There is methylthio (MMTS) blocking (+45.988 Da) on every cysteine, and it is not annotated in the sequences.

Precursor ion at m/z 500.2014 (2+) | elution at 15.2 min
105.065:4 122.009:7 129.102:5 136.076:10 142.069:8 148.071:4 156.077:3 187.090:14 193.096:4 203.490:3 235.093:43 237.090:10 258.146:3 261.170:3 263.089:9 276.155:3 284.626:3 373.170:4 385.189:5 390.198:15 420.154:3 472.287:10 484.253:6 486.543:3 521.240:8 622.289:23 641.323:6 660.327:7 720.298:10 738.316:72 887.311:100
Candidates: {"LCDTMNEK": 0.99}
Theoretical neutral mass: 998.3871 Da
Mass error: +1.1 ppm
Matched intensity: 28%
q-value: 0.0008
Protein match: Uromodulin (UMOD, P07911)
Neutral mass: 998.388 Da
Specificity: one end was not made by the enzyme
Residues whose order the peaks leave open: L1-C2, E7-K8
What each peak is: y1-H2O (129.102), a2 (235.093), y2-H2O (258.146), b2 (263.089), y2 (276.155), y3-NH3 (373.170), y3 (390.198), y4 (521.240), y5 (622.289)

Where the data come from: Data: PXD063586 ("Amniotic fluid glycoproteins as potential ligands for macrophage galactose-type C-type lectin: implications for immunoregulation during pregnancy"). Sample source (organism): Homo sapiens. Sample details: material: amniotic fluid. Enzymatic digestion was performed using trypsin. Instrument for these spectra: Orbitrap Exploris 480.